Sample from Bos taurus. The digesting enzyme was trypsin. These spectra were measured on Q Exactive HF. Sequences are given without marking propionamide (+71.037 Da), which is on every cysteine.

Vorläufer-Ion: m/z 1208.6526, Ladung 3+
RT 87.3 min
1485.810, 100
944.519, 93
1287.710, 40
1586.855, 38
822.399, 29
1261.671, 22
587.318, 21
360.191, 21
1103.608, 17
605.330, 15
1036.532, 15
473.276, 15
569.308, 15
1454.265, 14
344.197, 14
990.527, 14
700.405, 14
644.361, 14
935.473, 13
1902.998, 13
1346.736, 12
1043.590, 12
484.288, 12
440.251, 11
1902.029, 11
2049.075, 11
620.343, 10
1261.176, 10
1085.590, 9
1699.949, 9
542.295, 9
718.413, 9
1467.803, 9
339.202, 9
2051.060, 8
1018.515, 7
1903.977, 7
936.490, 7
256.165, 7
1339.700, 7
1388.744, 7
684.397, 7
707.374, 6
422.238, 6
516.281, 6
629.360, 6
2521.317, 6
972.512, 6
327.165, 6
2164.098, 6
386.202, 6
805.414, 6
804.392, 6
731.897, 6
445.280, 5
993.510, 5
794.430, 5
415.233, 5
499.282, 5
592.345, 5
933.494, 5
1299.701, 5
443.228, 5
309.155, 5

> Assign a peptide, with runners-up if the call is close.
- LAATTFISQGIPVYLFSDITPTPFVPYTVSHLK (high)

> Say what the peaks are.
256.17 b3, 339.20 b4-H2O, 344.20 internal PFV, 360.19 internal PVY, 386.20 internal ISQG, 415.23 y7-H2O 2+, 440.25 b5-H2O, 443.23 internal PTPF, 473.28 internal IPVY, 484.29 y4, 542.30 internal PTPFV, 587.32 b6-H2O, 605.33 b6, 620.34 internal PVYLF, 644.36 y11 2+, 684.40 y6, 700.41 b7-H2O, 707.37 internal PVYLFS, 718.41 b7, 933.49 b9, 944.52 y8, 972.51 b10-H2O, 990.53 b10, 1043.59 y9, 1085.59 b11-H2O, 1103.61 b11, 1261.18 y22 2+, 1261.67 y22 2+ iso1, 1287.71 y11, 1388.74 y12, 1467.80 y13-H2O, 1485.81 y13, 1586.86 y14, 1699.95 y15, 2049.08 y18, 2521.32 y22

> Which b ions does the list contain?
b3, b6, b7, b9, b10 and b11.

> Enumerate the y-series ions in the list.
y4, y6, y8, y9, y11, y12, y13, y14, y15, y18 and y22.

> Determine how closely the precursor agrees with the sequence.
The theoretical value, m/z 1208.6515, yields a relative error of +0.9 ppm.